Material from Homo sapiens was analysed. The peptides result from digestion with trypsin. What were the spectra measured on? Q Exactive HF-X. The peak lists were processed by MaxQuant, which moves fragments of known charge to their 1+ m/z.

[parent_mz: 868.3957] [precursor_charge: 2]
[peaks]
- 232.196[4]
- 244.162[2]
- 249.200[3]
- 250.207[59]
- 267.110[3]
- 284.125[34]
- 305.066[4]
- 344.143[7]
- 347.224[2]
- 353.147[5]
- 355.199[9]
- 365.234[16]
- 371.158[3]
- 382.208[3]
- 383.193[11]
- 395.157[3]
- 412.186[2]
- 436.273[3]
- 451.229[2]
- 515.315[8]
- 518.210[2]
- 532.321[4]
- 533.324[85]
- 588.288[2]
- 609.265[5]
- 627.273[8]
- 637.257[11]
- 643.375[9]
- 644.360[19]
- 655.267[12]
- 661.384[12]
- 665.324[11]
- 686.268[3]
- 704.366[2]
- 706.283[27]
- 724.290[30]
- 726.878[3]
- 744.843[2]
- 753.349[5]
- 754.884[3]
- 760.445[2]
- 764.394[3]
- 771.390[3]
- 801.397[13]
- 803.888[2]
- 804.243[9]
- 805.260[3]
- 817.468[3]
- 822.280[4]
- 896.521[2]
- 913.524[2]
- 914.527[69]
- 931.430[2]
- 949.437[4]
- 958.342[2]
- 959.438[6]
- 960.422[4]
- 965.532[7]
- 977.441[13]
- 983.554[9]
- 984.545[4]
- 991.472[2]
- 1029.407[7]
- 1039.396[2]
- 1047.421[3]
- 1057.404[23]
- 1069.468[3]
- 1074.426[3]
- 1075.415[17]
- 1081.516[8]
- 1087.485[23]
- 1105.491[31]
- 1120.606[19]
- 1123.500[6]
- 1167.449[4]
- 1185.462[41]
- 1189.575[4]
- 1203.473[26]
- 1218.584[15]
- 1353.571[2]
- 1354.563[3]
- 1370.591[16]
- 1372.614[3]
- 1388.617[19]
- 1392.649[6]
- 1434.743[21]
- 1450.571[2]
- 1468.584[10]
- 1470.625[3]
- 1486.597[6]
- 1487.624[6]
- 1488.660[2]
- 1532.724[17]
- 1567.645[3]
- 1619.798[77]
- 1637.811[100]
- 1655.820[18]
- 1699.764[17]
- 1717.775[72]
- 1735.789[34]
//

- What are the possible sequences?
  ETGTEHS(+79.97)PGVQPADVK(+4.03) (confidence 99%)

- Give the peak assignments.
  y2-18 at 232.196 | y2 at 250.207 | int(EH) at 267.110 | int(PAD) at 284.125 | int(HS(+79.97)) at 305.066 | y3-18 at 347.224 | y3 at 365.234 | b4-18 at 371.158 | int(PGVQ) at 382.208 | int(PADV) at 383.193 | int(QPAD) at 412.186 | y4 at 436.273 | y5-18 at 515.315 | b5 at 518.210 | y5 at 533.324 | a6 at 627.273 | b6-18 at 637.257 | y6-18 at 643.375 | y6-17 at 644.360 | b6 at 655.267 | y6 at 661.384 | y14-98^2 at 704.366 | b7-98 at 724.290 | y14-17^2 at 744.843 | y14^2 at 753.349 | y15-98^2 at 754.884 | y7 at 760.445 | y15^2 at 803.888 | b7-18 at 804.243 | y8 at 817.468 | b7 at 822.280 | y9-18 at 896.521 | y9 at 914.527 | b9-18 at 958.342 | b10-98 at 977.441 | y10-98 at 983.554 | a10 at 1047.421 | b10-18 at 1057.404 | b10 at 1075.415 | y10 at 1081.516 | b11-98 at 1105.491 | y11-98 at 1120.606 | b11-18 at 1185.462 | b11 at 1203.473 | y11 at 1218.584 | b13-18 at 1353.571 | b13-18 isotope at 1354.563 | b14-98 at 1388.617 | b14-18 at 1468.584 | b14 at 1486.597 | y14-17 at 1488.660 | b15-18 at 1567.645 | parent at 1735.789